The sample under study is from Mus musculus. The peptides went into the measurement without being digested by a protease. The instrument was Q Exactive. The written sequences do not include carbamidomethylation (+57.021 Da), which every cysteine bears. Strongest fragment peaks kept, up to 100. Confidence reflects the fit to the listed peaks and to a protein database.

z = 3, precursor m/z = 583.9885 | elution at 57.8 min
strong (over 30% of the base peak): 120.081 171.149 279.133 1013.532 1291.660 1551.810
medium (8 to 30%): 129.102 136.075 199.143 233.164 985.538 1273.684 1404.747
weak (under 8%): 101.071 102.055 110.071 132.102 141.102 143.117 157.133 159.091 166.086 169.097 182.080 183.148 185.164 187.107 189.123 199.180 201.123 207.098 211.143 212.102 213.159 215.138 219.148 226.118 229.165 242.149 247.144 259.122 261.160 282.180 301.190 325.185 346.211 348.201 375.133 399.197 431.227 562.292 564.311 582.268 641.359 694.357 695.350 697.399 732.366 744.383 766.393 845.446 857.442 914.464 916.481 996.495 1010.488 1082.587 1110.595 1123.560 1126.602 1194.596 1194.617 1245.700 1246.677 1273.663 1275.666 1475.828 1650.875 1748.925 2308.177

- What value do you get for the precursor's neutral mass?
  From (m/z − 1.00728) × 3 we get 1748.944 Da.

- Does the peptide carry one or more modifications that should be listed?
  No.

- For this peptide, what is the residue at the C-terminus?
  It is tyrosine (Y).

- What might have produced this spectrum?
  1. VVFLPALCRKMGVPY [very strong, 99%]

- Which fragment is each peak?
  y11 = 1291.66; y2 = 279.13; a2 = 171.15; y13 = 1551.81; imm F = 120.08; b2 = 199.14; int(FL-CO) = 233.16; y12 = 1404.75; imm Y = 136.08; y14 = 1650.88; b3 = 346.21; int(FL) = 261.16; int(VF-CO) = 219.15; int(PA) = 169.10; int(VF) = 247.14; int(PA-CO) = 141.10; int(LPA) = 282.18; y8 = 1010.49; y1 = 182.08; int(LP) = 211.14; y6 = 694.36; int(LP-CO) = 183.15; y9(2+) = 562.29; y10 = 1194.62